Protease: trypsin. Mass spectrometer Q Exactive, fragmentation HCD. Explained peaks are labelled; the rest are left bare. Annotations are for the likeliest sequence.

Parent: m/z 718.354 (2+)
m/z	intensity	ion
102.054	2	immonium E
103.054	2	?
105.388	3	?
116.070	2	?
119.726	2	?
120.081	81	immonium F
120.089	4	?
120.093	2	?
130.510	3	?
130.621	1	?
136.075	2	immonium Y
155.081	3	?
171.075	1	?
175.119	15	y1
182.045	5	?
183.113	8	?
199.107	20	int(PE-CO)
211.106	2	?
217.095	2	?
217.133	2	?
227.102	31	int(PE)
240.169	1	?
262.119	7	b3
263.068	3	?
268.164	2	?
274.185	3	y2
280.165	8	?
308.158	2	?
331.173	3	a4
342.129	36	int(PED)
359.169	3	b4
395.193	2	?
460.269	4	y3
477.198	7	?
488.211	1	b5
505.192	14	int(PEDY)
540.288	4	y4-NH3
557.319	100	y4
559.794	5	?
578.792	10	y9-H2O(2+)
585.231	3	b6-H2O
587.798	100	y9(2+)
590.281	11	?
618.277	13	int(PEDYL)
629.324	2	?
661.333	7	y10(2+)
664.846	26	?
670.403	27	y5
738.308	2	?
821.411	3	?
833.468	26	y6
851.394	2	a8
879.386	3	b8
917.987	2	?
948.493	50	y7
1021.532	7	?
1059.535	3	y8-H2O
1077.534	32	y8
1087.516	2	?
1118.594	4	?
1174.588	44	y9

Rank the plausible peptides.
GGFPEDYLPWVR [confident, 99%]

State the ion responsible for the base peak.
The signal at m/z 557.319 corresponds to y4, namely the last 4 residues (PWVR), charge 1+.

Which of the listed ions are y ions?
y1, y2, y3, y4, y5, y6, y7, y8, y9 and y10.